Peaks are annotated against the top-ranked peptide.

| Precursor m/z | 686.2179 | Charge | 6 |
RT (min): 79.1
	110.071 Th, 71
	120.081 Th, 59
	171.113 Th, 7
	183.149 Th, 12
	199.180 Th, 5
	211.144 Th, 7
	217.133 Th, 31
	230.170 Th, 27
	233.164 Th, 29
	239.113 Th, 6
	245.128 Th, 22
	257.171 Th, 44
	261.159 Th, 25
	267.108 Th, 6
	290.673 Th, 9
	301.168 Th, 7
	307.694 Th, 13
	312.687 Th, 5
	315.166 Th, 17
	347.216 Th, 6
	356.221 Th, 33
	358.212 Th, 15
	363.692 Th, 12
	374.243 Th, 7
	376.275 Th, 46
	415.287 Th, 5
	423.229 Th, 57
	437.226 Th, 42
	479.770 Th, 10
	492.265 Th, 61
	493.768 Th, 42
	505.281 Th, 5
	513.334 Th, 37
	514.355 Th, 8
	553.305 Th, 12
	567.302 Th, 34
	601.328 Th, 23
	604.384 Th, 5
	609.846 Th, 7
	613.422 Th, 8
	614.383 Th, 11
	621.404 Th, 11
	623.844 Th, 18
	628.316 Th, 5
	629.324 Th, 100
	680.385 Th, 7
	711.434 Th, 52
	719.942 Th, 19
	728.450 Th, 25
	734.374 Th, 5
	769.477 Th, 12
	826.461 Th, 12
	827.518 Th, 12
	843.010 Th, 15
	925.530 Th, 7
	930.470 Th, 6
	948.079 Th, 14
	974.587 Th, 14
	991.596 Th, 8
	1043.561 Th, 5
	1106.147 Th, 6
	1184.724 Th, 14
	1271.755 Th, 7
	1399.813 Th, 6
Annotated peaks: 110.071 immonium H, 120.081 immonium F, 183.149 internal PI-CO, 211.144 internal PI, 217.133 internal PF-CO, 230.170 cleaved tag, 233.164 internal FL-CO, 239.113 internal HT, 245.128 internal PF, 257.171 y2^2, 261.159 internal FL, 267.108 internal EH, 307.694 y3^2, 315.166 b3^2, 347.216 y4-H2O^2, 356.221 y4^2, 358.212 internal PFL, 363.692 b4^2, 374.243 internal LFI, 376.275 y1, 415.287 internal GK(+229.16), 437.226 b5^2, 492.265 b2, 493.768 b6^2, 505.281 internal PFLF, 513.334 y2, 514.355 internal VGK(+229.16), 567.302 b7^2, 601.328 a3, 613.422 internal VGK(+229.16)V, 614.383 y3, 623.844 b8^2, 629.324 b3, 680.385 b9^2, 711.434 y4, 719.942 y9^2, 769.477 y10^2, 826.461 y5, 843.010 y11^2, 925.530 y6, 948.079 y13^2, 991.596 y14^2, 1106.147 y16^2
Sequences that fit:
1. (+229.16)-FDHPFLFIIFEEHTQSPIFVGK(+229.16)VVDPTHK(+229.16), tentative, 50%
2. (+229.16)-FDHPFLFIIFEEHTQSPLFVGK(+229.16)VVDPTHK(+229.16), tentative, 50%
The sequence fits with Ile and with Leu.

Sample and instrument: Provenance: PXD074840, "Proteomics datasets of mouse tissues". Sample from Mus musculus. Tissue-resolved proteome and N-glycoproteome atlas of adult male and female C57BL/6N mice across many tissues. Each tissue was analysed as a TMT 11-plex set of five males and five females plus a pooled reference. The protease used was trypsin. Fragment spectra were generated by HCD and measured on Orbitrap Exploris 240.